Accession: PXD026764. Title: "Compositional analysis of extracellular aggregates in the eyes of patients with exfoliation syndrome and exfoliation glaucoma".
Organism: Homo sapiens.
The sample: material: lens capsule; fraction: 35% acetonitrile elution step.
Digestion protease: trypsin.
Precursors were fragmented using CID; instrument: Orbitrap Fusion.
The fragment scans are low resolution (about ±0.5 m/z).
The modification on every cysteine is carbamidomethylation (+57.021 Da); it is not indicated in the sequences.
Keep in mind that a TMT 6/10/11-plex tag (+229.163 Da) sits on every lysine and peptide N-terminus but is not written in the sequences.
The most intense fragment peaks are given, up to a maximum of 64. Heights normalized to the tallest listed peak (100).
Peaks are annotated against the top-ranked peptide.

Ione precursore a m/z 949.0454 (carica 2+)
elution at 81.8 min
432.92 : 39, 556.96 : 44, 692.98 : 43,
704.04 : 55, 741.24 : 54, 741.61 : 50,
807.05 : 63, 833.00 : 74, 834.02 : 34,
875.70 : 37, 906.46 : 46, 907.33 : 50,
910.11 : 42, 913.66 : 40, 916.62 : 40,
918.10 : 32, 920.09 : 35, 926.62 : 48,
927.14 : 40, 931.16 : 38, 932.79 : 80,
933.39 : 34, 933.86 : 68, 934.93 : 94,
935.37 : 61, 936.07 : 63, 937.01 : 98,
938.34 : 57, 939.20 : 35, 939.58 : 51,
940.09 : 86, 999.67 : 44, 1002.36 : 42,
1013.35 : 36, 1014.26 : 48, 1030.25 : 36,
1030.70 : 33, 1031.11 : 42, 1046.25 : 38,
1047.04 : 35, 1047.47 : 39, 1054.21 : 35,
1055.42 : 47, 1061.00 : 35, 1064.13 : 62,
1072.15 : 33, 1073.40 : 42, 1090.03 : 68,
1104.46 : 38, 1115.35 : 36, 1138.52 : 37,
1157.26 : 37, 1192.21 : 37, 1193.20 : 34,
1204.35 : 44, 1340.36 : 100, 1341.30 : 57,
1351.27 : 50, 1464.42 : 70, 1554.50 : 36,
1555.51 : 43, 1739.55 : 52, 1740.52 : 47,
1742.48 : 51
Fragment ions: 432.92 = y2, 556.96 = b3, 692.98 = y4, 704.04 = b4, 807.05 = y5, 833.00 = b5, 834.02 = b5 13C, 1064.13 = y7, 1072.15 = b7-H2O, 1193.20 = y8, 1340.36 = y9, 1341.30 = y9 13C, 1351.27 = b9, 1464.42 = b10, 1554.50 = y11, 1555.51 = y11 13C
Putative peptide: LTIFEQENFLGK (98%)
Chemical formula: C83[13C]8H143N17[15N]2O24; Order not shown by the fragments: T2-I3, Q6-E7, G11-K12